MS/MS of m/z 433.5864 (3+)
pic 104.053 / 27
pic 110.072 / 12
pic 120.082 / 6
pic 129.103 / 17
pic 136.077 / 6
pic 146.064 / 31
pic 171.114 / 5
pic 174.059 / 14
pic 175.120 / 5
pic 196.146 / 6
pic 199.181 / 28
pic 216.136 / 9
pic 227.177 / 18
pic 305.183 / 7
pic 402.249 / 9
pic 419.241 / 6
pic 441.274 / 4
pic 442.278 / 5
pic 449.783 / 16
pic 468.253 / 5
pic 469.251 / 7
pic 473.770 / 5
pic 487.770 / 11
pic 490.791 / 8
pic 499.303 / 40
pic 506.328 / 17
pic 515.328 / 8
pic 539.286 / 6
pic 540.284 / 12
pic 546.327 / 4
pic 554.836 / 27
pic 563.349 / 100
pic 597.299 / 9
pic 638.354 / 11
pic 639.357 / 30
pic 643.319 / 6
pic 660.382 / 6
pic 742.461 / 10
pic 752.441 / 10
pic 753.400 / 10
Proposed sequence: [Acetyl]-MNIRPSAAIRK [0.90]
PTMs: acetylation on the N-terminus
Precursor error: +6.5 ppm
Share of listed intensity explained: 46%
Protein: Antitoxin (DEACI_1997, A0A8S0WZZ1)
Position in protein: 2-12
Observed mass: 1297.737 Da
Annotated peaks: 742.461: y7, 449.783: y8++, 506.328: y9++, 563.349: y10++, 174.059: b1, 129.103: y1-H2O, 441.274: y8-NH3++, 554.836: y10-NH3++, 146.064: a1, 104.053: imm(M)

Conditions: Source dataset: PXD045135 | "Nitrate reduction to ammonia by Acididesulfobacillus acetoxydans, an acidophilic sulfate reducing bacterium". The sample comes from Acididesulfobacillus acetoxydans. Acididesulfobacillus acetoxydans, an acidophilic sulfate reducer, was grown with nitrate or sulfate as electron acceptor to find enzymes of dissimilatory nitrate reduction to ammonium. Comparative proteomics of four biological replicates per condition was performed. The sample: strain: DSM 29876; material: cells; medium: anoxic basal medium with glycerol and yeast extract; time: mid-exponential phase; treatment: sulfate as electron acceptor (20 mM sulfate). Enzyme used for proteolysis: trypsin. Instrument and fragmentation method: Orbitrap Exploris 480, HCD.